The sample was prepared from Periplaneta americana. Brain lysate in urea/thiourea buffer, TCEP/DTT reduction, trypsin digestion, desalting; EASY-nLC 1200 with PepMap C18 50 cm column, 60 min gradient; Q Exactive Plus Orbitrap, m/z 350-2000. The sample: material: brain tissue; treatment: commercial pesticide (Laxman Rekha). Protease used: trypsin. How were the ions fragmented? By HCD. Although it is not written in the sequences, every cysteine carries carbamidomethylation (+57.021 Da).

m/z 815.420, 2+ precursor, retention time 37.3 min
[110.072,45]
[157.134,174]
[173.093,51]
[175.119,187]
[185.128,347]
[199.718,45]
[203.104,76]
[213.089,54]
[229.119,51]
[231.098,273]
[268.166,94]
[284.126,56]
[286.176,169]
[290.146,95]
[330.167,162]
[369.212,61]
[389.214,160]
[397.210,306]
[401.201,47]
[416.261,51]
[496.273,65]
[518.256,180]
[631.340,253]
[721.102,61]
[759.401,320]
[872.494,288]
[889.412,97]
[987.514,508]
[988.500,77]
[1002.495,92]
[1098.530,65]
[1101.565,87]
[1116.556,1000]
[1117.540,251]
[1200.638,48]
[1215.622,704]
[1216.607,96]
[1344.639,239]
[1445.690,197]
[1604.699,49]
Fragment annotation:
157.134: a2
173.093: internal AT
175.119: y1
185.128: b2
203.104: internal TE-CO
213.089: internal TE-H2O
229.119: internal EV
231.098: internal TE
268.166: b3-H2O
286.176: b3
290.146: y2
330.167: internal TEV
389.214: y3
397.210: b4-H2O
401.201: internal ATEV
496.273: b5-H2O
518.256: y4
631.340: y5
759.401: y6
872.494: y7
987.514: y8
1098.530: y9-H2O
1116.556: y9
1215.622: y10
Candidate: LATEVEDLQLEVDR
Match confidence: 99%
Theoretical neutral mass: 1628.8257 Da; Cleavages seen: 12 of 13; Taxon: Periplaneta americana; Neutral mass: 1628.825 Da; Order taken from the database: L1-A2